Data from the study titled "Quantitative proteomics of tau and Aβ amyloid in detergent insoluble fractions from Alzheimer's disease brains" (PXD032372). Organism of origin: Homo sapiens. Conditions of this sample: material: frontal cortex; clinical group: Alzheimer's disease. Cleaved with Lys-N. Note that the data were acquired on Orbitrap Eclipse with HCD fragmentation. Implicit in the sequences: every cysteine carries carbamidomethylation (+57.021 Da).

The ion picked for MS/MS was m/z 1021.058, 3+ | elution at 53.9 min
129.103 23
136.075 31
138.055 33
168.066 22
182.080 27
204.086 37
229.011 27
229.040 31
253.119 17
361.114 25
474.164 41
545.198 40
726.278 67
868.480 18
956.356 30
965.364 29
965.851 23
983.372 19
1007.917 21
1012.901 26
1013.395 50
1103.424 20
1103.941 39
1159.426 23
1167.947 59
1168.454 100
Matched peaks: 136.075 (imm. Y) | 182.080 (y1) | 253.119 (y2) | 474.164 (int. EPSC) | 726.278 (y6) | 965.364 (y17-17^2+) | 965.851 (b17^2+) | 1013.395 (b18-18^2+) | 1103.941 (b19^2+) | 1159.426 (b20-18^2+) | 1168.454 (b20^2+)
Candidates: {"KCTCDETGYSGATCHN[+0.9840]SIYEPSCEAY": "very low, 25%", "KCTCDETGYSGATCHNSIYEPSCEAY as its M+1 isotope": "very low, 20%"}
Either deamidation, or the instrument picked a heavier isotope.
Precursor neutral mass: 3060.152 Da